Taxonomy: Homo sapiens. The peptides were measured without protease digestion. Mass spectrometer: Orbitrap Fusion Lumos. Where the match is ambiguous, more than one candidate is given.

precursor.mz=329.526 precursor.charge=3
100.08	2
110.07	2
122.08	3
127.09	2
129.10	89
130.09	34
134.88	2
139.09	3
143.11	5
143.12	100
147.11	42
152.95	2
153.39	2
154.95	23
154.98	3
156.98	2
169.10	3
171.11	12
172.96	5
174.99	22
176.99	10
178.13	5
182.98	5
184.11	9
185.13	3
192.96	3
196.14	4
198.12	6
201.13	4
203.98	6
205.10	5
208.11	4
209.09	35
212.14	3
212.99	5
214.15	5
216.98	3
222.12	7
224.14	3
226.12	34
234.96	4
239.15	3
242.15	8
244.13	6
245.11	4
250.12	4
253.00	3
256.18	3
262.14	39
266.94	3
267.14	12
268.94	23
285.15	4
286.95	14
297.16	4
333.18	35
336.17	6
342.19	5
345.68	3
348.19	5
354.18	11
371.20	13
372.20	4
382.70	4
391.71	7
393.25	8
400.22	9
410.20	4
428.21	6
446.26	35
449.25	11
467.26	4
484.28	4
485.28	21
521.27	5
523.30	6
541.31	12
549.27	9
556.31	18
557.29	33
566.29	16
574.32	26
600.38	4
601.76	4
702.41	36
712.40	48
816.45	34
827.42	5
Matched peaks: y1 +K (147.11) | y2 +D (262.14) | y3 +A (333.18) | y4 +L (446.26) | y5 +Q (574.32) | y6 +K (702.41) | y7 +N (816.45) | b2 +AV (171.11) | b3 +N (285.15) | b5 +KQ (541.31) | y1-H2O (129.10) | y1-NH3 (130.09) | y2-H2O (244.13) | y2-NH3 (245.11) | y5-H2O (556.31) | y5-NH3 (557.29) | y7-NH3^2+ (400.22) | b3-H2O (267.14) | b4-H2O^2+ (198.12) | b5-H2O (523.30) | a2 (143.12) | internal LA (185.13) | internal QL-CO (214.15) | internal QL (242.15) | internal NKQ (371.20) | internal QLAD (428.21) | internal NKQL (484.28)
Peptide matches:
- AVNKQLADK	0.99
Calculated monoisotopic mass: 985.5556 Da | Bond coverage: 7 of 8 | Protein: Cytosolic iron-sulfur assembly component 2B (CIAO2B, Q9Y3D0) | Taxon: Homo sapiens | Precursor neutral mass: 985.556 Da